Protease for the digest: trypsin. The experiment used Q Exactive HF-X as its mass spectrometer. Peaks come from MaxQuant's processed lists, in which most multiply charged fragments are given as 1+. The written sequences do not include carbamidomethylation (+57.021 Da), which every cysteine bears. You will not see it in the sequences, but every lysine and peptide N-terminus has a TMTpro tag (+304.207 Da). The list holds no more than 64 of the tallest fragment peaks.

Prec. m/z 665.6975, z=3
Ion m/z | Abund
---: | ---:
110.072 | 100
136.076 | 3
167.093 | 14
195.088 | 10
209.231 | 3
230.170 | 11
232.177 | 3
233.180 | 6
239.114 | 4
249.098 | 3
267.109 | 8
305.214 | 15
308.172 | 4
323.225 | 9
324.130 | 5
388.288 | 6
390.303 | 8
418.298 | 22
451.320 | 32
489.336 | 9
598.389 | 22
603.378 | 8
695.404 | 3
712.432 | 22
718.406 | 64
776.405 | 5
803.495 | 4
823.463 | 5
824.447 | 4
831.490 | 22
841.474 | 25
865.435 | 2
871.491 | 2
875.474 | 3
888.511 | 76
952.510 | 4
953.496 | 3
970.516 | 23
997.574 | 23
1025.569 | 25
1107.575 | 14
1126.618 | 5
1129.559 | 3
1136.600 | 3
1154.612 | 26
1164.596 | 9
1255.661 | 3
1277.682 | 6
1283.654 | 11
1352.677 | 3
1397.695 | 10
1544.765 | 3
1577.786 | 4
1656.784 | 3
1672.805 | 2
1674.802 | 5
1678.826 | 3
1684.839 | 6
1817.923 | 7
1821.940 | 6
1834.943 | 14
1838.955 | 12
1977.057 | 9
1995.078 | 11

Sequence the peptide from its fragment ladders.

Neutral mass 1994.071 Da (precursor m/z 665.6975, 3+).

y series, read from the C-terminus, beginning at water plus a proton (19.018):
y1 451.320: +432.302 = K(+304.21)
y2 598.389: +147.069 = F
y3 712.432: +114.043 = N
y4 841.474: +129.042 = E
y5 970.516: +129.042 = E
y6 1107.575: +137.059 = H
y7 1164.596: +57.021 = G
y8 1277.682: +113.086 = L/I
y(n) 1577.786: +300.104 = a gap, perhaps H + Y, or N + W
Delta mass, final y ion to intact peptide (MH+): 417.29 = L/I with the terminal +304.21

b ladder (N-terminus first), start = proton (1.007):
b1 418.298: +417.291 = L/I with the terminal +304.21
b2 489.336: +71.038 = A
b3 603.378: +114.042 = N
b4 718.406: +115.028 = D
b5 831.490: +113.084 = L/I
b6 888.511: +57.021 = G
b7 1025.569: +137.058 = H
b8 1154.612: +129.043 = E
b9 1283.654: +129.042 = E
b10 1397.695: +114.041 = N
b11 1544.765: +147.070 = F
Subtract the last b ion from the whole peptide (MH+, less water): 432.30 = K(+304.21)

The matched peptide reads IANDLGHEENFK and has a calculated mass of 1994.072 Da. The ladders do not distinguish L from I.

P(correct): 99%
Fragment matches: 110.072 is H immonium | 167.093 is GH-CO internal | 195.088 is GH internal | 239.114 is HE-CO internal | 249.098 is HE-H2O internal | 267.109 is HE internal | 305.214 is cleaved tag | 308.172 is LGH internal | 324.130 is GHE internal | 390.303 is a1+ | 418.298 is b1+ | 451.320 is y1+ | 489.336 is b2+ | 598.389 is y2+ | 603.378 is b3+ | 695.404 is y3-NH3+ | 712.432 is y3+ | 718.406 is b4+ | 803.495 is a5+ | 823.463 is y4-H2O+ | 824.447 is y4-NH3+ | 831.490 is b5+ | 841.474 is y4+ | 871.491 is b6-NH3+ | 888.511 is b6+ | 952.510 is y5-H2O+ | 953.496 is y5-NH3+ | 970.516 is y5+ | 997.574 is a7+ | 1025.569 is b7+ | 1107.575 is y6+ | 1126.618 is a8+ | 1136.600 is b8-H2O+ | 1154.612 is b8+ | 1164.596 is y7+ | 1255.661 is a9+ | 1277.682 is y8+ | 1283.654 is b9+ | 1397.695 is b10+ | 1544.765 is b11+ | 1577.786 is y11+ | 1995.078 is parent+